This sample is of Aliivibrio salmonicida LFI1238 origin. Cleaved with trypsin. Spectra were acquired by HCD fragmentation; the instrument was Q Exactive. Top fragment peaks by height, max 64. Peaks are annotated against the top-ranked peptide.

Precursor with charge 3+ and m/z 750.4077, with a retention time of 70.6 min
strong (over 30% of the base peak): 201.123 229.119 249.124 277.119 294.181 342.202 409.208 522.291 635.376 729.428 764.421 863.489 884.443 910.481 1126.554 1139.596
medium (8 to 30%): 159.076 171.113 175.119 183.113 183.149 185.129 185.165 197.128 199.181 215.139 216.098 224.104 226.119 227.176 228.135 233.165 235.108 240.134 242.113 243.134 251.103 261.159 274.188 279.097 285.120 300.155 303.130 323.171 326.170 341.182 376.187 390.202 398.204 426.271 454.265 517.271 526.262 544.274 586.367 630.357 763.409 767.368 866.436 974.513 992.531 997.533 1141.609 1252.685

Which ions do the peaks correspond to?
294.181 (y2); 229.119 (int EV); 409.208 (y3); 1139.596 (y9); 201.123 (int SI); 277.119 (int FE); 863.489 (y7); 342.202 (int VEL); 764.421 (y6); 522.291 (y4); 249.124 (int FE-CO); 635.376 (y5); 884.443 (b10); 233.165 (int IF-CO); 544.274 (b6); 997.533 (b11); 992.531 (y8); 243.134 (int EL); 341.182 (int PGSV); 398.204 (b5-H2O); 866.436 (b10-H2O); 285.120 (b4-H2O); 454.265 (int PGSVL); 303.130 (b4); 216.098 (b3); 242.113 (int PGS); 159.076 (b2); 526.262 (b6-H2O); 1252.685 (y10); 215.139 (int EL-CO); 183.113 (int SI-H2O); 376.187 (int FEV); 767.368 (b9-H2O); 199.181 (int LI-CO); 261.159 (int IF); 224.104 (int PGS-H2O); 226.119 (int QP); 227.176 (int LI); 974.513 (y8-H2O); 390.202 (int IFE)

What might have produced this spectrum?
SAGSIQPGSVLIFEVELLDFK - 0.99

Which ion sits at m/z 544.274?
The peak at m/z 544.274 is assigned to b6, which represents the first 6 residues (SAGSIQ), charge 1+.